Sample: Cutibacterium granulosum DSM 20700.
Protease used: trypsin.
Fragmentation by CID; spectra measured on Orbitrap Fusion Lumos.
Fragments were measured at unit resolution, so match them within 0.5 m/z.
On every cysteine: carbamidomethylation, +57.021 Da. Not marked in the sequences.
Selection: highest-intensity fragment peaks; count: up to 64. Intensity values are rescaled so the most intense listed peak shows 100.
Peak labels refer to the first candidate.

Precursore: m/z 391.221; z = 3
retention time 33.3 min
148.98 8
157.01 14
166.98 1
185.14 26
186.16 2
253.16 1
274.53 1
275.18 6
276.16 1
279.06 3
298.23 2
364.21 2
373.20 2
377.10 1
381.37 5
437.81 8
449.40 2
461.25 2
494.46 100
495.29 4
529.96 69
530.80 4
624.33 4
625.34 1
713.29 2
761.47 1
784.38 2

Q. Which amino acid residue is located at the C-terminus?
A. K, lysine.

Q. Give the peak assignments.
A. 494.46 = y9^2 | 529.96 = y10^2 | 185.14 = b2 | 157.01 = a2 | 437.81 = y8^2 | 275.18 = y3 | 381.37 = y7^2 | 624.33 = y6 | 449.40 = b8^2 | 461.25 = y5 | 298.23 = b3 | 625.34 = y6 isotope

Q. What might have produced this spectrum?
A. IALLHYADGAK (prob. 99%)

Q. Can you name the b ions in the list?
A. b2, b3 and b8.

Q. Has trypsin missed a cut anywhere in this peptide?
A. The peptide contains none.